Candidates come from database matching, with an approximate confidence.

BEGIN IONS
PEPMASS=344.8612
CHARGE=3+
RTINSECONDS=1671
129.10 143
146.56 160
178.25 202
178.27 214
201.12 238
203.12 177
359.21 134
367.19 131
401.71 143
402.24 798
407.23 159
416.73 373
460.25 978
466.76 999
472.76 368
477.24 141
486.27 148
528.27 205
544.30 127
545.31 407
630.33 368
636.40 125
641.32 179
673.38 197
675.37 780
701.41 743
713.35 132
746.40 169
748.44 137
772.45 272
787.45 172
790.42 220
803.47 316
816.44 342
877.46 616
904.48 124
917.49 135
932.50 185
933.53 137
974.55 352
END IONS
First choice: ISDRSVKEV, 0.99
PTMs: none | Chemical formula: C43H77N13O16 | Mass error: +0.6 ppm | Matched intensity: 55% | Species: Homo sapiens | Residues the ladder does not order: S5-V6
Fragment annotation: 201.12 b2 | 359.21 z3 | 402.24 c7^2 | 416.73 y7^2 | 460.25 y8^2 | 466.76 c8^2 | 544.30 y5-NH3 | 545.31 z5 | 641.32 b6-NH3 | 675.37 c6 | 701.41 z6 | 803.47 c7 | 816.44 z7 | 932.50 c8

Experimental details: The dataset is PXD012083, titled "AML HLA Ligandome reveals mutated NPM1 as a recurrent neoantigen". The sample material stems from Homo sapiens. Cell lysis, HLA class I capture with W6/32 or HLA-DR capture with L243 on Protein A Sepharose, acetic acid elution, MWCO filtration, C18 StageTip desalting; nanoLC-MS/MS on in-house C18 columns, Orbitrap Elite (patients) or Fusion Lumos (cell lines). Recorded for this sample: clinical group: acute myeloid leukemia; extract: HLA-bound peptides (immunoprecipitation). The analysis was done without digesting the sample with a protease. These are EThcD spectra.